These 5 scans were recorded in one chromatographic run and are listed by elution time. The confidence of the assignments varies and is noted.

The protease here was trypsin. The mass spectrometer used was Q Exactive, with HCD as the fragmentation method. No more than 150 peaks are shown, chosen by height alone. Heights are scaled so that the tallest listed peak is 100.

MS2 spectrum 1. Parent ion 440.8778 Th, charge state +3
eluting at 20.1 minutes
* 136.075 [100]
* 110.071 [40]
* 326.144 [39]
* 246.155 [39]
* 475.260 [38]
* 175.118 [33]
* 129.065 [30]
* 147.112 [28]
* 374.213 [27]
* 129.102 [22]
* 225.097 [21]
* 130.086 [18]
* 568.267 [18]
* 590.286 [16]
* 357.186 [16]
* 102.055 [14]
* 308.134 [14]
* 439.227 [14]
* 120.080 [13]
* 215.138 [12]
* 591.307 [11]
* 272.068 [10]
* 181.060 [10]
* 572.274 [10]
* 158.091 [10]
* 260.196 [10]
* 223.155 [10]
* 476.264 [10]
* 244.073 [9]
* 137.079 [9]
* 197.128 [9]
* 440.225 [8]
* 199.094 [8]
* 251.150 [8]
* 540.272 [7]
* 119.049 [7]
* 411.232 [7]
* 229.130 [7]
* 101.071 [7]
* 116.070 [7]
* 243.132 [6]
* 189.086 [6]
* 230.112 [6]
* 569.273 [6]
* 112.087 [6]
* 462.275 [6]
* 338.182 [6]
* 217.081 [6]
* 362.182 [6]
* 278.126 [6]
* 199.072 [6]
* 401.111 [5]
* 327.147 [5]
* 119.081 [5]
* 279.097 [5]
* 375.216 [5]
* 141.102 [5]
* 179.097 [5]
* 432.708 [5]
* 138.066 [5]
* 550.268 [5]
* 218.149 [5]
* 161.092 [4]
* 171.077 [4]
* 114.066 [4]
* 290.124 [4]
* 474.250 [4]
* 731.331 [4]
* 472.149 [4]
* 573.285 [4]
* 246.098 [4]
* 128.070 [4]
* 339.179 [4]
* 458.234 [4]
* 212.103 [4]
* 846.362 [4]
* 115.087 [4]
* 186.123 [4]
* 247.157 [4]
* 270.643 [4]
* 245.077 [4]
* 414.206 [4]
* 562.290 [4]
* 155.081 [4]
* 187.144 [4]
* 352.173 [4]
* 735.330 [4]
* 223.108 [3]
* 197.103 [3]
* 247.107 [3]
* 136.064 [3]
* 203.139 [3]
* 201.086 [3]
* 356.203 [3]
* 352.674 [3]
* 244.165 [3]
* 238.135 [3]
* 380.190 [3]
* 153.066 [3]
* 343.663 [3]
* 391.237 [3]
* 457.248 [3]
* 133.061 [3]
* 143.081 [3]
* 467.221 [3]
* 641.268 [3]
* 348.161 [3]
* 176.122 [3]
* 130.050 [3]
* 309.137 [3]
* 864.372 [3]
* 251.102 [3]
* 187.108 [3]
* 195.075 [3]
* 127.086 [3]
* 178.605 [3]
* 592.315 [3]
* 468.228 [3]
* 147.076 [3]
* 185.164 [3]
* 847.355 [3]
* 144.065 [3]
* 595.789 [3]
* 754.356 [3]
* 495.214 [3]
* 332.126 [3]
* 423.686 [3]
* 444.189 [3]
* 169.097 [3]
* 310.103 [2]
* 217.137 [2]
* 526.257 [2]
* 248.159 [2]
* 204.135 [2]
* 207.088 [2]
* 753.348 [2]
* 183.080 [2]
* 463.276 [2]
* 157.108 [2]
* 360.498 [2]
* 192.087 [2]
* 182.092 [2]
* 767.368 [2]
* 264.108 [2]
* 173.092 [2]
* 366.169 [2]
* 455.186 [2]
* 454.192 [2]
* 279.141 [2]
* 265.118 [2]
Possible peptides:
1. TSHIEYDTQAR - 0.99
Monoisotopic mass: 1319.6106 Da | Error: +0.7 ppm | Matched intensity: 60% | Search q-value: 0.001 | Order not fixed by the main ion series: T1-S2
Fragment ions: 175.118 y1; 246.155 y2; 374.213 y3; 475.260 y4; 238.135 y4^2+; 590.286 y5; 753.348 y6; 189.086 b2; 326.144 b3; 439.227 b4; 568.267 b5; 731.331 b6; 366.169 b6^2+; 846.362 b7; 423.686 b7^2+; 157.108 y1-H2O; 158.091 y1-NH3; 229.130 y2-NH3; 356.203 y3-H2O; 357.186 y3-NH3; 179.097 y3-NH3^2+; 457.248 y4-H2O; 458.234 y4-NH3; 572.274 y5-H2O; 171.077 b2-H2O; 308.134 b3-H2O; 161.092 a2; 411.232 a4; 540.272 a5; 197.103 int SH-CO; 199.072 int DT-H2O; 207.088 int SH-H2O; 212.103 int TQ-H2O; 215.138 int IE-CO; 217.081 int DT; 223.155 int HI-CO; 225.097 int SH; 230.112 int TQ; 243.132 int IE; 251.102 int YD-CO; 251.150 int HI; 279.097 int YD; 338.182 int SHI; 362.182 int HIE-H2O; 380.190 int HIE; 467.221 int SHIE; 101.071 Q immonium; 102.055 E immonium; 110.071 H immonium; 112.087 R-NH3 immonium; 136.075 Y immonium; 137.079 Y immonium 13C; 176.122 y1 13C; 247.157 y2 13C; 309.137 b3-H2O 13C; 327.147 b3 13C; 375.216 y3 13C; 476.264 y4 13C; 569.273 b5 13C

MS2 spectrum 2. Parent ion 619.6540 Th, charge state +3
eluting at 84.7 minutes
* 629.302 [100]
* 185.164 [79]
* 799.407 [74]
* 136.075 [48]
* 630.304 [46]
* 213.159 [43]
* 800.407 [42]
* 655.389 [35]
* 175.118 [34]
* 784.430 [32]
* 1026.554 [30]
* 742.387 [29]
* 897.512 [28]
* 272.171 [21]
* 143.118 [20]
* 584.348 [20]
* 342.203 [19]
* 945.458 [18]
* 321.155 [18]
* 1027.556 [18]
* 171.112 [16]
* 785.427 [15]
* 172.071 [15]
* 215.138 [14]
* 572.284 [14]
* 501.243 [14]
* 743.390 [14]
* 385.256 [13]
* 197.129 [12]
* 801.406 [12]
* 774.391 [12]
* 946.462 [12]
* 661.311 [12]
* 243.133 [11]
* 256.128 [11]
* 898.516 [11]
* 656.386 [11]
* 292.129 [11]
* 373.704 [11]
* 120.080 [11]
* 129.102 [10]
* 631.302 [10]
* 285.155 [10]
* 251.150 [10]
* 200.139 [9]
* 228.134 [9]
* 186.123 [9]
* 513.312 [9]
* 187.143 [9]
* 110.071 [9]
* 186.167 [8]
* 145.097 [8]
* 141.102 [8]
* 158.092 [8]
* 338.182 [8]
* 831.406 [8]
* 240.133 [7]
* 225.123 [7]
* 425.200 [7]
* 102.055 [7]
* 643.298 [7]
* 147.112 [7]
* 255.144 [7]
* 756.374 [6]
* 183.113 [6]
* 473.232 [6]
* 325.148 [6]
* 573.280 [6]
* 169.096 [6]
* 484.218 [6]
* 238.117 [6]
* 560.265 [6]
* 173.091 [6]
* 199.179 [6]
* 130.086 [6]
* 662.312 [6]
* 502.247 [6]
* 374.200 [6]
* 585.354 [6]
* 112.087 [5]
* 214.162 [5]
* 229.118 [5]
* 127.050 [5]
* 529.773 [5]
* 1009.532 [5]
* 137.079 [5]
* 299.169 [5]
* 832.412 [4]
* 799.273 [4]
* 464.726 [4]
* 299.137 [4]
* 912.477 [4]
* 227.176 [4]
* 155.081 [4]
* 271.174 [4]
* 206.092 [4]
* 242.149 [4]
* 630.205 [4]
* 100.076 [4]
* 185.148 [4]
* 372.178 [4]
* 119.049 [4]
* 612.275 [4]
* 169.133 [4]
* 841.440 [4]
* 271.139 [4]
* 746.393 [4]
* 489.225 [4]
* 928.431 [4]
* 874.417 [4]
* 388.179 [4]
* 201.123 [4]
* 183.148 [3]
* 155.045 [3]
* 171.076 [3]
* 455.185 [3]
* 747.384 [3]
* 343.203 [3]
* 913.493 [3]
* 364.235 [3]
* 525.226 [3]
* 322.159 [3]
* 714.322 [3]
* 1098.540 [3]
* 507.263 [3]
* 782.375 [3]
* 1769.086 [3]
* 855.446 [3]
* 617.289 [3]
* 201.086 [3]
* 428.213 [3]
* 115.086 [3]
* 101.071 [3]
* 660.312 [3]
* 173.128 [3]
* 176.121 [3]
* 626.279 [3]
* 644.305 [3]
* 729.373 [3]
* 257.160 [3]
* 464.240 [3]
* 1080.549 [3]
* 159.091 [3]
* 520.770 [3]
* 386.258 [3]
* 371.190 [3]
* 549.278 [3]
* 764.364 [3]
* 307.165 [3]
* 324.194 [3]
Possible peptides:
1. ATSK[+57.0215]DTIGNLGLGAYYR - 0.70
2. other - 0.30
Fragment ions: 175.118 y1; 338.182 y2; 501.243 y3; 572.284 y4; 629.302 y5; 742.387 y6; 799.407 y7; 912.477 y8; 173.091 b2; 560.265 b5; 661.311 b6; 774.391 b7; 831.406 b8; 945.458 b9; 473.232 b9^2+; 529.773 b10^2+; 158.092 y1-NH3; 321.155 y2-NH3; 484.218 y3-NH3; 612.275 y5-NH3; 782.375 y7-NH3; 155.081 b2-H2O; 428.213 b4-NH3; 643.298 b6-H2O; 756.374 b7-H2O; 928.431 b9-NH3; 464.726 b9-NH3^2+; 520.770 b10-H2O^2+; 1098.540 b11-NH3; 549.278 b11-H2O^2+; 145.097 a2; 143.118 int IG-CO; 171.112 int IG; 172.071 int GN; 187.143 int TI-CO; 197.129 int TI-H2O; 200.139 int NL-CO; 215.138 int TI; 228.134 int NL; 242.149 int LGA; 285.155 int IGN; 292.129 int GAY; 299.169 int GLGA; 374.200 int TSK[+57.0215]; 388.179 int SK[+57.0215]D; 489.225 int TSK[+57.0215]D; 112.087 R-NH3 immonium; 136.075 Y immonium; 137.079 Y immonium 13C; 176.121 y1 13C; 322.159 y2-NH3 13C; 502.247 y3 13C; 630.304 y5 13C; 631.302 y5 13C2; 644.305 b6-H2O 13C; 662.312 b6 13C; 743.390 y6 13C; 800.407 y7 13C; 801.406 y7 13C2; 832.412 b8 13C; 946.462 b9 13C

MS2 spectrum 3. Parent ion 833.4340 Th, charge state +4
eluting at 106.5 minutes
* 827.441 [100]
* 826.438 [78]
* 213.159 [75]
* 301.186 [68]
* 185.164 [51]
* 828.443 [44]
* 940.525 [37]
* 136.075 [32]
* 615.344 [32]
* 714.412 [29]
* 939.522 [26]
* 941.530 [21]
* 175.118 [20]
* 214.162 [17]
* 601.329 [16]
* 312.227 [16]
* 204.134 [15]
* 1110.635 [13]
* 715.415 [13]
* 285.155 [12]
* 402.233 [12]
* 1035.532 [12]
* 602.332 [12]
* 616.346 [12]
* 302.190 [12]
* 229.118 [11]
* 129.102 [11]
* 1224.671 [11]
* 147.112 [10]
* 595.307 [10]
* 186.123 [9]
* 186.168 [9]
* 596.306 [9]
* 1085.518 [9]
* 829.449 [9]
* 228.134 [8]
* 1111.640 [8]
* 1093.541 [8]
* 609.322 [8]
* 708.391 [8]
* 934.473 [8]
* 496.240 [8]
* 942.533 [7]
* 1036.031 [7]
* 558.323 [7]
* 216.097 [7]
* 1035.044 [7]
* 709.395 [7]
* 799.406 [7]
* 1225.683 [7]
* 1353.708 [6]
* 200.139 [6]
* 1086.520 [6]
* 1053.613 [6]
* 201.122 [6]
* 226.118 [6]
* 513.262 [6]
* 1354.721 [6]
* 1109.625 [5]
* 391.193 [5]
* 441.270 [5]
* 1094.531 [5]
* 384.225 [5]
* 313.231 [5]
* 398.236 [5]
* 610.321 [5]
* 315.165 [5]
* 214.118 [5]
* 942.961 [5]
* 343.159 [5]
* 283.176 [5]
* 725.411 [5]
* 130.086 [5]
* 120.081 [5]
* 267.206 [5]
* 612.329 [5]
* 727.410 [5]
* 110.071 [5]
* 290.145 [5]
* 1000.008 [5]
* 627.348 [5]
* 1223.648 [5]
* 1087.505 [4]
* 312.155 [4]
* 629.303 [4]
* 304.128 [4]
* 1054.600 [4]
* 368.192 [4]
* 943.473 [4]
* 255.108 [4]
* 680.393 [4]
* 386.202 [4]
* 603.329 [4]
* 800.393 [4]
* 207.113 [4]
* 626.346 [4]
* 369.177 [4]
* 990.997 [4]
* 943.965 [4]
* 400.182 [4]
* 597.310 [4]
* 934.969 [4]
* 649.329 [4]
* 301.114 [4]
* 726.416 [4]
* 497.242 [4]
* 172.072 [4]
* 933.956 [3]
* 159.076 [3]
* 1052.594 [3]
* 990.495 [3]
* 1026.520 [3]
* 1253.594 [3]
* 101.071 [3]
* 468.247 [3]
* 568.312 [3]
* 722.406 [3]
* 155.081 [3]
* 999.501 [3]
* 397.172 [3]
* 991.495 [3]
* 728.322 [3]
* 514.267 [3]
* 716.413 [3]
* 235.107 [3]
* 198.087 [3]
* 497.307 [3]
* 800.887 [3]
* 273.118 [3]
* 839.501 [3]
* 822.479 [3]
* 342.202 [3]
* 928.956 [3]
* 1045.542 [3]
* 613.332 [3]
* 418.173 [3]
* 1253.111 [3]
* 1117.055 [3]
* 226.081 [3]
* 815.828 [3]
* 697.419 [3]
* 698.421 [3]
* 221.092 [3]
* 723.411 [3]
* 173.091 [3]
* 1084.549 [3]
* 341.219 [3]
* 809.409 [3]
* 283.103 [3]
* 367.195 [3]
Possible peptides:
1. VLVQGFTGKN[+0.9840]GTLHSEQSIAYGTNIVGGVTPGK - 0.80
2. VLVQGFTGKNGTLHSEQ[+0.9840]SIAYGTNIVGGVTPGK - 0.05
3. other - 0.15
Fragment ions for the leading candidate: 147.112 y1; 204.134 y2; 301.186 y3; 402.233 y4; 558.323 y6; 615.344 y7; 714.412 y8; 213.159 b2; 312.227 b3; 497.307 b5; 129.102 y1-H2O; 130.086 y1-NH3; 186.123 y2-H2O; 283.176 y3-H2O; 384.225 y4-H2O; 627.348 b6-NH3; 727.410 b7-H2O; 1026.520 b20-NH3^2+; 185.164 a2; 155.081 int PG; 159.076 int TG; 198.087 int QS-H2O; 200.139 int VQ-CO; 201.122 int SI; 207.113 int AY-CO; 214.118 int VGG; 216.097 int QS; 221.092 int YG; 228.134 int VQ; 235.107 int AY; 255.108 int GTN-H2O; 273.118 int GTN; 285.155 int VQG; 315.165 int GGVT; 341.219 int LVQ; 386.202 int GTNI; 398.236 int LVQG; 101.071 Q immonium; 110.071 H immonium; 120.081 F immonium; 136.075 Y immonium; 186.168 a2 13C; 214.162 b2 13C; 302.190 y3 13C; 313.231 b3 13C; 616.346 y7 13C; 715.415 y8 13C; 716.413 y8 13C2

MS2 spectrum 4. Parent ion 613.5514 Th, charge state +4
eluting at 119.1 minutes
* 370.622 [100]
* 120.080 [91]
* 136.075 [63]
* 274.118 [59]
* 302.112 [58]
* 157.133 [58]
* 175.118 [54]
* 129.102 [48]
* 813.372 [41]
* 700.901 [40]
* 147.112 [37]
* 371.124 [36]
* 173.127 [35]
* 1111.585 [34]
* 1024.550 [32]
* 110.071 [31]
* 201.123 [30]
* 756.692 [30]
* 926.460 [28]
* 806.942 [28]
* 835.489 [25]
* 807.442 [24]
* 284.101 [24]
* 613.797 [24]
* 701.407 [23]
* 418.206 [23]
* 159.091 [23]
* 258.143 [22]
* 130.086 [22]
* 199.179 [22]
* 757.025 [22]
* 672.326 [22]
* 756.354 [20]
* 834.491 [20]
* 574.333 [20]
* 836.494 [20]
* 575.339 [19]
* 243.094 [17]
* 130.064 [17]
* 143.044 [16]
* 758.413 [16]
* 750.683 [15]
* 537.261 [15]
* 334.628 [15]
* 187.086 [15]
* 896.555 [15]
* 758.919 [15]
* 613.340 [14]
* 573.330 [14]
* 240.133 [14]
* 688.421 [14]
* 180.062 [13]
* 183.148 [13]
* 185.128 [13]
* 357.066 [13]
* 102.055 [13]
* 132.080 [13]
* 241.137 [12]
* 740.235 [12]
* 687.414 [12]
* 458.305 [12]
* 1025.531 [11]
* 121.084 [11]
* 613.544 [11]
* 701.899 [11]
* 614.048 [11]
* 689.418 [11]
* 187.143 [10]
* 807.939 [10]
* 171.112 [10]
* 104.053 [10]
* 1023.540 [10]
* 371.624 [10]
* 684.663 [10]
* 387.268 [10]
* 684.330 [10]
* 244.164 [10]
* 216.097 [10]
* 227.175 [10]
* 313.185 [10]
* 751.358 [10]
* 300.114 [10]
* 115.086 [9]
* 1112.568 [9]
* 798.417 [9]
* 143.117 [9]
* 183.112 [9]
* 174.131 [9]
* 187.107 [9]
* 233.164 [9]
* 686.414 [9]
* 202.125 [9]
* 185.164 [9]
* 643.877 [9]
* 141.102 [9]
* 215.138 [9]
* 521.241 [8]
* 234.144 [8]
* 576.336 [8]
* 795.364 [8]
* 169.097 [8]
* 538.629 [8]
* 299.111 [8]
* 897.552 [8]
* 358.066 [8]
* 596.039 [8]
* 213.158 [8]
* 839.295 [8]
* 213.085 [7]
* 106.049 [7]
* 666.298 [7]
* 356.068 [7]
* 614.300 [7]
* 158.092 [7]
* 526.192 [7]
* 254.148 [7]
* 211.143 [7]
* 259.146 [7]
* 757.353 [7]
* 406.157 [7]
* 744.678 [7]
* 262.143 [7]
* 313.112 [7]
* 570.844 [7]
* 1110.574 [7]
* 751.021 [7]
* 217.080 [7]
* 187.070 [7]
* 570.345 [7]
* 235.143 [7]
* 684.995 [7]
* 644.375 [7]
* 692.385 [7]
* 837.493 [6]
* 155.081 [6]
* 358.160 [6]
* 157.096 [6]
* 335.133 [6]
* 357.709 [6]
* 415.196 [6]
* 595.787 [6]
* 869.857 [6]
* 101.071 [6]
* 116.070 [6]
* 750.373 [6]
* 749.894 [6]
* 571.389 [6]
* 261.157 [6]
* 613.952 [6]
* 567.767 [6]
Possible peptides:
1. ALSEGEDVPDNFSRPEVLAVLR + a calcium ion in place of two protons (+37.947 Da) (site open) - 0.90
Fragment ions: 175.118 y1; 387.268 y3; 458.305 y4; 571.389 y5; 896.555 y8; 570.345 y10^2+; 643.877 y11^2+; 700.901 y12^2+; 758.413 y13^2+; 806.942 y14^2+; 756.354 y20^3+; 595.787 y21^4+; 185.128 b2; 740.235 b7; 839.295 b8; 158.092 y1-NH3; 692.385 y12-NH3^2+; 749.894 y13-NH3^2+; 798.417 y14-NH3^2+; 254.148 b3-H2O; 157.133 a2; 244.164 a3; 613.544 prec^4+; 102.055 E immonium; 120.080 F immonium; 121.084 F immonium 13C; 570.844 y10^2+ 13C; 596.039 y21^4+ 13C; 613.797 prec^4+ 13C; 614.048 prec^4+ 13C2; 614.300 prec^4+ 13C3; 644.375 y11^2+ 13C; 701.407 y12^2+ 13C; 756.692 y20^3+ 13C; 757.025 y20^3+ 13C2; 757.353 y20^3+ 13C3; 758.919 y13^2+ 13C; 807.442 y14^2+ 13C; 807.939 y14^2+ 13C2; 897.552 y8 13C

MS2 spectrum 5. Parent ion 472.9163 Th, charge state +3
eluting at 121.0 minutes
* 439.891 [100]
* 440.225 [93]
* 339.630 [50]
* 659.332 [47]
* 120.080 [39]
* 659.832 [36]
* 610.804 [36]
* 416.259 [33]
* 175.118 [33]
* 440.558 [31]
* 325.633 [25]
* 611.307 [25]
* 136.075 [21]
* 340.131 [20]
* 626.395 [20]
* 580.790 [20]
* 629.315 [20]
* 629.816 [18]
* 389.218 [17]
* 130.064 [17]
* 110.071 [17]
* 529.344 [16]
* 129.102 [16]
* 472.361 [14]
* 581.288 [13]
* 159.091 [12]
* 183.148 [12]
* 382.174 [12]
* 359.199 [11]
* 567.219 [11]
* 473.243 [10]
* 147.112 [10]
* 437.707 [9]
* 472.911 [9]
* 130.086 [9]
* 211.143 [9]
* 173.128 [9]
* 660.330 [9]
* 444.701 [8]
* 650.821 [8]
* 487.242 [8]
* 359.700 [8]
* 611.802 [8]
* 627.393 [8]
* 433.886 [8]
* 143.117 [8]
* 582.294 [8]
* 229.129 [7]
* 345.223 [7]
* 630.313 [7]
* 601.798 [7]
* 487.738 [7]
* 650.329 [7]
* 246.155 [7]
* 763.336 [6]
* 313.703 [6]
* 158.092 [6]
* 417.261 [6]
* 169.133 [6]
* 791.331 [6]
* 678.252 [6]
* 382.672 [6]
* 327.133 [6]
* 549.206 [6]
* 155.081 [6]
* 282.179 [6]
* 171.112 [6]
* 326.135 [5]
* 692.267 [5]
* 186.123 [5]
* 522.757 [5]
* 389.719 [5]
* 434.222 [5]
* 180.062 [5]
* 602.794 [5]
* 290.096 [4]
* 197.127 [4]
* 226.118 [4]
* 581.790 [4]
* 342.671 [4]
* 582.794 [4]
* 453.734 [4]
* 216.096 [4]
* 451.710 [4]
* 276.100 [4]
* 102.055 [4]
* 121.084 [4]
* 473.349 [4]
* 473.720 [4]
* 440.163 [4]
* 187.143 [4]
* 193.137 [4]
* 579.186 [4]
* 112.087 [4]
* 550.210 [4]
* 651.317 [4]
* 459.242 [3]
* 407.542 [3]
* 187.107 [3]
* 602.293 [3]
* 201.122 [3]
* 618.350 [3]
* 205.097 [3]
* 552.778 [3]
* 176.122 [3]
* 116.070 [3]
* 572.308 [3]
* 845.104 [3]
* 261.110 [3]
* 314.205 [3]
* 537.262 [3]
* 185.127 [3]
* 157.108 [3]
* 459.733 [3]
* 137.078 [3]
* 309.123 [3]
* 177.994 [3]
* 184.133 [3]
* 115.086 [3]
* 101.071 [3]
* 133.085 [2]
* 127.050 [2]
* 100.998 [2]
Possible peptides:
1. VPGAWEIPLAVAR + a calcium ion in place of two protons (+37.947 Da) (site open) - 0.90
Fragment ions: 175.118 y1; 246.155 y2; 345.223 y3; 416.259 y4; 529.344 y5; 626.395 y6; 313.703 y6^2+; 453.734 y8^2+; 610.804 y11^2+; 407.542 y11^3+; 659.332 y12^2+; 439.891 y12^3+; 197.127 b2; 678.252 b6; 791.331 b7; 157.108 y1-H2O; 158.092 y1-NH3; 229.129 y2-NH3; 601.798 y11-H2O^2+; 650.329 y12-H2O^2+; 650.821 y12-NH3^2+; 169.133 a2; 763.336 a7; 472.911 prec^3+; 226.118 int PGA; 282.179 int PLA; 579.186 int PGAWE[+37.9469]; 692.267 int PGAWE[+37.9469]I; 112.087 R-NH3 immonium; 159.091 W immonium; 176.122 y1 13C; 314.205 y6^2+ 13C; 417.261 y4 13C; 440.225 y12^3+ 13C; 440.558 y12^3+ 13C2; 473.243 prec^3+ 13C; 611.307 y11^2+ 13C; 627.393 y6 13C; 651.317 y12-NH3^2+ 13C; 659.832 y12^2+ 13C; 660.330 y12^2+ 13C2